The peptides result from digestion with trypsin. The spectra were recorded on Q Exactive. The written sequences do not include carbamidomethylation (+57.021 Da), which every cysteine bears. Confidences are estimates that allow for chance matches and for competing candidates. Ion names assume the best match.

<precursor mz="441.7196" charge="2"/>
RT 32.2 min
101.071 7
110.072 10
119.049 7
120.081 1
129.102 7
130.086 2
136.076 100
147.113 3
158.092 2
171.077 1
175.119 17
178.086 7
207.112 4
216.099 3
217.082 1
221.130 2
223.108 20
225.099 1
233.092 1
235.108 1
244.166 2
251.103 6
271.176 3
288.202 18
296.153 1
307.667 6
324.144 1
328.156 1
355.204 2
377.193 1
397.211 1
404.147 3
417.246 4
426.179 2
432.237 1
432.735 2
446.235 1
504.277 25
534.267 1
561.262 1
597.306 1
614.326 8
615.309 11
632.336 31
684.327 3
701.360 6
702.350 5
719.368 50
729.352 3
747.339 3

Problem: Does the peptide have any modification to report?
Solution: No.

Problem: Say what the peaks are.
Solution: 136.076 -> Y immonium; 719.368 -> y6+; 632.336 -> y5+; 504.277 -> y4+; 223.108 -> a2+; 288.202 -> y2+; 175.119 -> y1+; 615.309 -> y5-NH3+; 614.326 -> y5-H2O+; 101.071 -> Q immonium; 701.360 -> y6-H2O+; 307.667 -> y5-H2O++; 251.103 -> b2+; 417.246 -> y3+; 216.099 -> internal SQ; 271.176 -> y2-NH3+; 158.092 -> y1-NH3+; 217.082 -> internal SE; 233.092 -> b2-H2O+

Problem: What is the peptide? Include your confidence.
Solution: YSQSEIR, 99%

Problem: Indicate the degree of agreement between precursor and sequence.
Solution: A theoretical m/z of 441.7194 puts the error at +0.4 ppm.

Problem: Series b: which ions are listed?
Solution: b2.

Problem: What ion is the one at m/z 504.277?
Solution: The ion at m/z 504.277 is y4+, corresponding to the last 4 residues (SEIR), charge 1+.